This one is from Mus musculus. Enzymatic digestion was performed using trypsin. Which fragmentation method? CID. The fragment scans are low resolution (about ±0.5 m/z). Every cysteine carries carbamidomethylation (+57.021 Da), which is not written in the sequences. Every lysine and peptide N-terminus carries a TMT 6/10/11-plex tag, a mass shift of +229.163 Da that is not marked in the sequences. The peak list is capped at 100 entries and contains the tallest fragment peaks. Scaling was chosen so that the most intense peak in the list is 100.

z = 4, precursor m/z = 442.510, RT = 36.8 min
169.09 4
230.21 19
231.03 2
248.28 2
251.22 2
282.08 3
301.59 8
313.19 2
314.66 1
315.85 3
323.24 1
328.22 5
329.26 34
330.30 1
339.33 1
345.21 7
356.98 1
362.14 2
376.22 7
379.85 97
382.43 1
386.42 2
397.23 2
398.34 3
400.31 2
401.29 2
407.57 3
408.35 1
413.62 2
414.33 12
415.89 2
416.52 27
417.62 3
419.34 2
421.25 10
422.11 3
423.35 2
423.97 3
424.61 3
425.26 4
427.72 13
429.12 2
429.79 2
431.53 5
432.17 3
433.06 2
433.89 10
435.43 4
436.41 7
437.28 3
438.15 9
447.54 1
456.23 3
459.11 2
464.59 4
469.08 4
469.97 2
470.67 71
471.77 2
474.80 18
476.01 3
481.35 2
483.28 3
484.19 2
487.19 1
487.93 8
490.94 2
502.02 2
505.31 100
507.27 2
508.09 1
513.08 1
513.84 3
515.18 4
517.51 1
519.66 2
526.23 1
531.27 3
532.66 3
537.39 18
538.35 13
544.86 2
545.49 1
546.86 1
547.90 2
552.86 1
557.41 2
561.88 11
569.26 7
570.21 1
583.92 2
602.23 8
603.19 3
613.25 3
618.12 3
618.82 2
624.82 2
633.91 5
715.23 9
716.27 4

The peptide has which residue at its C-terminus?
Lysine, written K.

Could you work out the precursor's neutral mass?
With 1.00728 as the proton mass, (m/z − 1.00728) × 4 = 1766.011 Da.

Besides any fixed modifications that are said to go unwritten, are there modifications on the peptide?
No, nothing to report.

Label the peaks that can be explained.
y1 = 376.22, b1 = 345.21, b6++ = 505.31, b7++ = 561.88, y4++ or y7+++ = 379.85, p-H2O++++ = 438.15

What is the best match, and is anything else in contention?
DREYTDIIRK
Confidence: 99%

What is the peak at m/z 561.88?
It is b7++ at m/z 561.88: the first 7 residues (DREYTDI), charge 2+.

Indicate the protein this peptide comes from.
Ubiquitin-conjugating enzyme E2 R1 (Cdc34, Q8CFI2), residues 158 to 167.

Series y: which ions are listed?
y1.